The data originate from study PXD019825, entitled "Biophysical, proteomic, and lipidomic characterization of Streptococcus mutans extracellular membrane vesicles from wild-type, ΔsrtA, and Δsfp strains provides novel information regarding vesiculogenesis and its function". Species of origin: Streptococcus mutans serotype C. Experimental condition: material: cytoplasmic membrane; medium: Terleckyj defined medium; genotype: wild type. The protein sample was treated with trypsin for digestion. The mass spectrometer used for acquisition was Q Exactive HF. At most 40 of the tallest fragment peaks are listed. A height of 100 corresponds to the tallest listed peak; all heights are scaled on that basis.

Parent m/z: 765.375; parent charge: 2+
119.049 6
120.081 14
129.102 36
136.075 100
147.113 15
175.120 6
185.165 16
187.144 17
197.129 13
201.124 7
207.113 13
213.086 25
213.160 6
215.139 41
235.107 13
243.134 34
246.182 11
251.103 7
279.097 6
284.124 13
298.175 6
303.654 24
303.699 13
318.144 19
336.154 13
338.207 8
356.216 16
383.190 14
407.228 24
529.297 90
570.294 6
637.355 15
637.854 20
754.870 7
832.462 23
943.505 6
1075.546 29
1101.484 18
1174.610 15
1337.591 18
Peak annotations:
ion	m/z
y1	147.113
y3	407.228
y4	570.294
y9	1101.484
b2	215.139
y1-H2O	129.102
b2-H2O	197.129
b3-H2O	298.175
a2	187.144
Imm-Y	136.075
Best candidate: LTTLGC[Carbamidomethyl]WGAYPYK
P(correct): 90%
Modifications: carbamidomethylation on C6
Calculated mass: 1528.7384 Da
Intensity explained: 35%
Cleavages seen: 5 of 12
Taxon: Streptococcus mutans
Observed mass: 1528.735 Da